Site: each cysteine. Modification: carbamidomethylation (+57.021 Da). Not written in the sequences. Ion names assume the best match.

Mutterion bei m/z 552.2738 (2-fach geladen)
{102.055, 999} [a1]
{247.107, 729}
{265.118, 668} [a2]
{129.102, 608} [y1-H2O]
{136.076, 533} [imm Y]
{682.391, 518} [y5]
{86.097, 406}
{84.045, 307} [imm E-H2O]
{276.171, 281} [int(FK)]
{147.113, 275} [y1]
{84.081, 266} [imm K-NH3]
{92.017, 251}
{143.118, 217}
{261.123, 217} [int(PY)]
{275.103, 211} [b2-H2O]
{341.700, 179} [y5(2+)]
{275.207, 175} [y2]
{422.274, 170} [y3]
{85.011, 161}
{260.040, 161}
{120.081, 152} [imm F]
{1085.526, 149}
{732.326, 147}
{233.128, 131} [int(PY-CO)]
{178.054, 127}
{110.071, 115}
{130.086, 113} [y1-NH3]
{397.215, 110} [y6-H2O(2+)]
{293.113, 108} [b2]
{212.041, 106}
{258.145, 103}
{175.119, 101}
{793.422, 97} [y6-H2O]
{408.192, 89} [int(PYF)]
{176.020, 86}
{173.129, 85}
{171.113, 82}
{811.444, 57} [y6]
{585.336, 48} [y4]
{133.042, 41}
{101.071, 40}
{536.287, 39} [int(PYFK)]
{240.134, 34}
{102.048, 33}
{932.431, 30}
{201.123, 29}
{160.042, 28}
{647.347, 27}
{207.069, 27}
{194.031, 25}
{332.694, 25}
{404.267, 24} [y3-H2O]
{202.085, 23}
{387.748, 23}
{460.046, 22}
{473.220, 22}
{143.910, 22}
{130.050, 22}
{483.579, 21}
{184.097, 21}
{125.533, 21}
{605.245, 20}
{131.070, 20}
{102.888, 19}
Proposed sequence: EYEPYFKK
Match confidence: near certain, 99%
Other possibilities: none in contention
Modified residues: none
Error: -0.4 ppm
Matched intensity: 64%
Bonds covered: 6 of 7
Source protein: Coagulation factor V (F5, P12259)
Residues: 68-75
Organism: Homo sapiens

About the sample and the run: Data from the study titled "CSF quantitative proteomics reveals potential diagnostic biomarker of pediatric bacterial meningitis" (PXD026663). The sample originates from Homo sapiens. Sample conditions: material: cerebrospinal fluid. Digested with trypsin. Recorded on Q Exactive. The software merged each recognised isotope cluster into one peak at charge 1.